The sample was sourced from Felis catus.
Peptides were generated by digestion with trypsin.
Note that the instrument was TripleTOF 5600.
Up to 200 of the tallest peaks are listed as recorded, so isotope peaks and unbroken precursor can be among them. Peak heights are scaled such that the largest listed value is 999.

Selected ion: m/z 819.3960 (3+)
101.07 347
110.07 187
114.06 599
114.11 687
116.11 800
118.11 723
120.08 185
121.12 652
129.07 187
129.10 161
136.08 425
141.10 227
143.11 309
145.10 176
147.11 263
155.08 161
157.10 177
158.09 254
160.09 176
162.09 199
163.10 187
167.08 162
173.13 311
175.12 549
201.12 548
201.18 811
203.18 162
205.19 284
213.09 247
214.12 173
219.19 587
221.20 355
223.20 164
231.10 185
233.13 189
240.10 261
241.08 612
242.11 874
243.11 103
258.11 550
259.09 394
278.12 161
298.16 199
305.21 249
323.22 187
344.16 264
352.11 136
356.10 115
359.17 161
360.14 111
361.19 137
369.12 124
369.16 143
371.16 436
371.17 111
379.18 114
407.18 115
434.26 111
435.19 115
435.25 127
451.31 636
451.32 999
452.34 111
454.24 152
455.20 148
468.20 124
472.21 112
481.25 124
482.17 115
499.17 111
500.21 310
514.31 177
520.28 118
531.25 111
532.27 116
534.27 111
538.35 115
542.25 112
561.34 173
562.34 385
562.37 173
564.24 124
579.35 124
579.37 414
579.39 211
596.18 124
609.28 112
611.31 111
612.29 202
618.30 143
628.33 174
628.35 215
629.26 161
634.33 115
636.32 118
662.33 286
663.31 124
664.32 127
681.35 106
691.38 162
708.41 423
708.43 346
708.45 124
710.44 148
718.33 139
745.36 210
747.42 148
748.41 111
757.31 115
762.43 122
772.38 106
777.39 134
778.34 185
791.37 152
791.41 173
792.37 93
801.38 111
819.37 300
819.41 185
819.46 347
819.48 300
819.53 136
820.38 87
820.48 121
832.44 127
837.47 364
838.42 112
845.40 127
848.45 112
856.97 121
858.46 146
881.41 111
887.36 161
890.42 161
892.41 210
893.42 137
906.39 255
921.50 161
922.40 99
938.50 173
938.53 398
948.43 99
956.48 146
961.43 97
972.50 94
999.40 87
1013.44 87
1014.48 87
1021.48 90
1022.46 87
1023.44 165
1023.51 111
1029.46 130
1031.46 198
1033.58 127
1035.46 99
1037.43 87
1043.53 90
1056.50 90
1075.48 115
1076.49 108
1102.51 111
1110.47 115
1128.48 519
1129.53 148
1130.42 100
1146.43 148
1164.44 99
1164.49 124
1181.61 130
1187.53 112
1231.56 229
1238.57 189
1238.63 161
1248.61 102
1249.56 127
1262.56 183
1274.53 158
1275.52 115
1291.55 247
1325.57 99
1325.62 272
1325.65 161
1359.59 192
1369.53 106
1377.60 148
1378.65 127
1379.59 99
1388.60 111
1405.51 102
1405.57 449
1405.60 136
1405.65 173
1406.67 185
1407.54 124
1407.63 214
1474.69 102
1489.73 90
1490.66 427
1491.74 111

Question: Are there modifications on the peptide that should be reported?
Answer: Yes, record acetylation on the N-terminus and an iTRAQ 8-plex tag on K17.

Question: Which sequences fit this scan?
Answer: {"(+42.01)-AQEEEDIRDYNLTEEQK(+304.21)": "confident, 99%"}

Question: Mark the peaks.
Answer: y1 (451.32), b2 (242.11), reporter (116.11), reporter (118.11), reporter (114.11), reporter (121.12), b9 (1128.48), b11 (1405.57), b3 (371.16), imm. Y (136.08), y2 (579.37), y2-NH3 (562.34), y4 (837.47), imm. Q (101.07), y3 (708.43), b4 (500.21), whole tag (305.21), b10 (1291.55), a2 (214.12), y10-H2O(2+) (791.41), y5 (938.50), y3-NH3 (691.38), y5-NH3 (921.50), b10-NH3 (1274.53), y6-H2O (1033.58), y11(2+) (856.97), b9-H2O (1110.47), y11-NH3(2+) (848.45), y14(2+) (1043.53), b8 (1013.44)

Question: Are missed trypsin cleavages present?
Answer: 1 found, after R8.

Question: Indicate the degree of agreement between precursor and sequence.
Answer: Calc. m/z 819.3959, error +0.2 ppm.

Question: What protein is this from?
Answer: Protein archease (ZBTB8OS, A0ABI8AMP5), residues 14 to 30.

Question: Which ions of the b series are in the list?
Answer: b2, b3, b4, b8, b9, b10 and b11.